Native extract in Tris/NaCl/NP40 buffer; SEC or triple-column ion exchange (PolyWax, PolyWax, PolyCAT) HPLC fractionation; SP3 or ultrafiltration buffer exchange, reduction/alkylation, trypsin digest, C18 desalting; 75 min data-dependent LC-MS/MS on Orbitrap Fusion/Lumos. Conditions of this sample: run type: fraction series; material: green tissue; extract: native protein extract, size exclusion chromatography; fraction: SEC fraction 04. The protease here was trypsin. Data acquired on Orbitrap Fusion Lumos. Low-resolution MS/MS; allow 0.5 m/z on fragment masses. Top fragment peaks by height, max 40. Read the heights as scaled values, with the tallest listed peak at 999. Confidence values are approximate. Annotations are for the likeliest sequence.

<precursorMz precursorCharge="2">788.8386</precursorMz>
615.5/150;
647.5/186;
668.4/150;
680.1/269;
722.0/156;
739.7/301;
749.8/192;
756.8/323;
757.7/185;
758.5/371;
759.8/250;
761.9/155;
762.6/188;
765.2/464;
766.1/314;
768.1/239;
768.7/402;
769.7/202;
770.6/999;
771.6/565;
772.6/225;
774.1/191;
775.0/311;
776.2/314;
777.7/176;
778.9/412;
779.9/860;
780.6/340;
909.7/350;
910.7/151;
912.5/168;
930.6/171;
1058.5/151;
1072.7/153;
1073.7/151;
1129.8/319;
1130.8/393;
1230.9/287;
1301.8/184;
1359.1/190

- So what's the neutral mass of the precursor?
  Result 1575.663 Da; calc: (m/z − 1.00728) × 2.

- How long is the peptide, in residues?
  A total of 13 residues.

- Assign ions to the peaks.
  647.5 y5, 668.4 b6, 680.1 y11++, 777.7 y6-NH3, 779.9 prec-H2O++, 909.7 y7, 910.7 y7 M+1, 912.5 b8-H2O, 930.6 b8, 1058.5 b9, 1072.7 y8, 1129.8 y9, 1230.9 y10, 1301.8 b11, 1359.1 y11

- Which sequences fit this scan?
  AM(ox)QTGYDFQQDTR
Conf.: 0.99
Other possibilities: nothing close

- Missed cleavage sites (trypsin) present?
  Missed cleavages: none.

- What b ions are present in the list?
  b6, b8, b9 and b11.

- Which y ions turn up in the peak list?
  y5, y7, y8, y9, y10 and y11.